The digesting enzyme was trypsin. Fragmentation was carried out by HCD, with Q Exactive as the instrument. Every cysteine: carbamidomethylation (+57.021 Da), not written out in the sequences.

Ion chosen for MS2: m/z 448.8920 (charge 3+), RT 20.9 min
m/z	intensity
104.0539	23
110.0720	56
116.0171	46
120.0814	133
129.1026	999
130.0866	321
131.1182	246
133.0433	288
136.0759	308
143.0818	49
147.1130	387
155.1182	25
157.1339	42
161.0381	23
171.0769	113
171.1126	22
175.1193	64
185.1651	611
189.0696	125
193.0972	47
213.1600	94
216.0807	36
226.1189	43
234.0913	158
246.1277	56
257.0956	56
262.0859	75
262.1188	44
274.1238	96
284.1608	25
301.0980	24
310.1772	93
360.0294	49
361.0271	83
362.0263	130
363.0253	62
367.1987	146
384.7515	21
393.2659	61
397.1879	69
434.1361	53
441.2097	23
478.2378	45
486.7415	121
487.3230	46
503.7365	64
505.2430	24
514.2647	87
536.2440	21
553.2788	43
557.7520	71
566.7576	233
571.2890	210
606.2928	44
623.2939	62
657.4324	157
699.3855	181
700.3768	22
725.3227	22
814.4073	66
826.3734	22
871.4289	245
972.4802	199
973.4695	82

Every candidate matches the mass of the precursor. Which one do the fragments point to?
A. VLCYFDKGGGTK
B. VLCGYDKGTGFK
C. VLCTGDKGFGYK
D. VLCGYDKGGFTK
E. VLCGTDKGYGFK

C = VLCTGDKGFGYK.

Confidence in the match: confident, 99%
Peaks accounted for: 120.08 is immonium F, 129.10 is y(1)-H2O, 130.09 is y(1)-NH3, 133.04 is immonium C(cam), 136.08 is immonium Y, 147.11 is y(1), 185.17 is a(2), 213.16 is b(2), 234.09 is internal CT-CO, 246.13 is internal LC-CO, 262.09 is internal CT, 262.12 is internal GFG, 274.12 is internal LC, 310.18 is y(2), 367.20 is y(3), 434.14 is internal CTGD, 478.24 is y(9)-NH3++, 486.74 is y(9)++, 514.26 is y(4), 557.75 is y(10)-H2O++, 566.76 is y(10)++, 571.29 is y(5), 623.29 is y(11)++, 699.39 is y(6), 814.41 is y(7), 871.43 is y(8), 972.48 is y(9)